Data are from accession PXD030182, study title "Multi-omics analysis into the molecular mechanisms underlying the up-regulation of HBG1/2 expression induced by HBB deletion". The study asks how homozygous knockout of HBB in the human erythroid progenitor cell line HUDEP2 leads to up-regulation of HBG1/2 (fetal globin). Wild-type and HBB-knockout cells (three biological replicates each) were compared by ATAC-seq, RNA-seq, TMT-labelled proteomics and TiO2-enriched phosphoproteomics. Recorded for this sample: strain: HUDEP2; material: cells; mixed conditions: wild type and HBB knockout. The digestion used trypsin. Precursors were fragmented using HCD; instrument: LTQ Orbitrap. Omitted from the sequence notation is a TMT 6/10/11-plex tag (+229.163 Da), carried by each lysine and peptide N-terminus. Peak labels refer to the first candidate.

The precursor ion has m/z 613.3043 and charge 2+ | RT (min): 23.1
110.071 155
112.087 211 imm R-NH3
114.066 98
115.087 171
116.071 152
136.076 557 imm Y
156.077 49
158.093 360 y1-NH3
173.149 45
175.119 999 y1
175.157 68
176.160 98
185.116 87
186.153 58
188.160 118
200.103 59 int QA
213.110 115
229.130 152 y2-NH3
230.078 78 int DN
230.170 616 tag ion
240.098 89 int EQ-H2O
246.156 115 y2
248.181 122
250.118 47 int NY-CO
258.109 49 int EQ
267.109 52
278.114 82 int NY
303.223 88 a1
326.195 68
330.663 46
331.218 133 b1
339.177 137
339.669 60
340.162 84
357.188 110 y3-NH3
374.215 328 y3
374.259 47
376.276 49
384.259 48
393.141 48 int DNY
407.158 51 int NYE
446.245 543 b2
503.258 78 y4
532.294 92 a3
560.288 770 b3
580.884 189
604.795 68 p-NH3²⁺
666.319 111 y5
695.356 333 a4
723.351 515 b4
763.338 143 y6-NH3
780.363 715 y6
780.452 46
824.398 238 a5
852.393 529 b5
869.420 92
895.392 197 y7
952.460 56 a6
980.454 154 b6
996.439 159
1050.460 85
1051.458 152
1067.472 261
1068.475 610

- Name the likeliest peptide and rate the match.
  - TDNYEQAR - 99%

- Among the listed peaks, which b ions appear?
  b1, b2, b3, b4, b5 and b6.

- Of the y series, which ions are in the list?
  y1, y2, y3, y4, y5, y6 and y7.